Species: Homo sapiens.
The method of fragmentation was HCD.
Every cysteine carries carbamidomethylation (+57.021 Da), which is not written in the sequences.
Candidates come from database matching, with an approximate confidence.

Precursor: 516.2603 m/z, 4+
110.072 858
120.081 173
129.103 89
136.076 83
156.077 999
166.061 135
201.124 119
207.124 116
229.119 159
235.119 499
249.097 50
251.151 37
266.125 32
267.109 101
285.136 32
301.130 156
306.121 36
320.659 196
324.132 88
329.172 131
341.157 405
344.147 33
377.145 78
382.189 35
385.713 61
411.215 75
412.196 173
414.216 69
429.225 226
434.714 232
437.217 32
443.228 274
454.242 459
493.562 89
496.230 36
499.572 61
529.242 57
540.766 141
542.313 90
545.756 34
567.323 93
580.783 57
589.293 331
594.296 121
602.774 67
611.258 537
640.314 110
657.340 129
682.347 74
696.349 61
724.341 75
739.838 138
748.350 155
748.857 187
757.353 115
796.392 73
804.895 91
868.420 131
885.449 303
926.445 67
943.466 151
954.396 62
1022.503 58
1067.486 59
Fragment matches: y1 at 156.077 | y3 at 341.157 | y4 at 454.242 | y5 at 567.323 | y6 at 682.347 | y7 at 796.392 | y8 at 943.466 | y9^2 at 540.766 | y10^2 at 589.293 | b3 at 429.225 | b4 at 542.313 | b5 at 657.340 | b5^2 at 329.172 | b6^2 at 385.713 | b7 at 885.449 | b7^2 at 443.228 | b12^2 at 748.350 | b13^2 at 804.895 | y2-H2O at 266.125 | y2-NH3 at 267.109 | y3-NH3 at 324.132 | y4-NH3 at 437.217 | y8-NH3 at 926.445 | y10-NH3^2 at 580.783 | b3-H2O at 411.215 | b3-NH3 at 412.196 | b5-NH3 at 640.314 | b5-NH3^2 at 320.659 | b7-NH3 at 868.420 | b7-NH3^2 at 434.714 | b12-NH3^2 at 739.838 | int(ID-CO) at 201.124 | int(PH-CO) at 207.124 | int(ID) at 229.119 | int(PH) at 235.119 | int(HI) at 251.151 | int(HF) at 285.136 | int(YH) at 301.130 | int(DLD) at 344.147 | int(FND) at 377.145 | int(PHF) at 382.189 | int(YHI) at 414.216 | int(PHFN) at 496.230 | int(YHID) at 529.242 | int(PHFND) at 611.258 | int(PHFNDI) at 724.341 | imm(H) at 110.072 | imm(F) at 120.081 | imm(Y) at 136.076 | b12^2 iso1 at 748.857
Candidate: KYHIDLDPHFNDILGQH (prob. 99%)
Monoisotopic mass: 2061.0068 Da
Error: +2.6 ppm
Bonds covered: 13 of 16
Protein: Casein kinase II subunit alpha' (CSNK2A2, P19784)
Position in protein: 261-277
Protein's organism: Homo sapiens
Precursor neutral mass: 2061.012 Da